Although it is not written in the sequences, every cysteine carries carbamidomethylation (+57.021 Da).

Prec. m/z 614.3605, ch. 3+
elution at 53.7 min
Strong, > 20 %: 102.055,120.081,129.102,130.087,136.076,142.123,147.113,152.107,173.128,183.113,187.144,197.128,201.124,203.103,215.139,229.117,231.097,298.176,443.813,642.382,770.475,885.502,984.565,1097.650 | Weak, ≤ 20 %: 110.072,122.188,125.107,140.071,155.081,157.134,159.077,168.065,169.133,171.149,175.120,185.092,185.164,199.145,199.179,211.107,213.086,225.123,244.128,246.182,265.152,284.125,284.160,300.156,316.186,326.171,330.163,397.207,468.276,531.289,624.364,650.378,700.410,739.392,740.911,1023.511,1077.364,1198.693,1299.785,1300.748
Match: LTEVVTTLVDKPGELVK
Est. probability: 99%
Chemical formula: C83H145N19O27
Theoretical neutral mass: 1840.0557 Da
From protein: Threonine ammonia-lyase (ilvA, A0A0B7GW96)
Protein positions: 320-336
Order taken from the database: L1-T2, E3-V5, P12-L15
Identified fragments:
129.102	y1-18
187.144	a2
642.382	y6
197.128	b2-18
215.139	b2
984.565	y9
147.113	y1
130.087	y1-17
885.502	y8
770.475	y7
102.055	Imm-E
1097.650	y10
397.207	PGEL internal
330.163	TEV internal
624.364	y6-18
246.182	y2
284.125	PGE internal
326.171	b3-18
650.378	y12^2+
1198.693	y11
316.186	a3
300.156	GEL internal

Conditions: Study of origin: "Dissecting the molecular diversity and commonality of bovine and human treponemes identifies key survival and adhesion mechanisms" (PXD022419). Sample conditions: material: cell pellet. For digestion, trypsin was used. Measured on Q Exactive.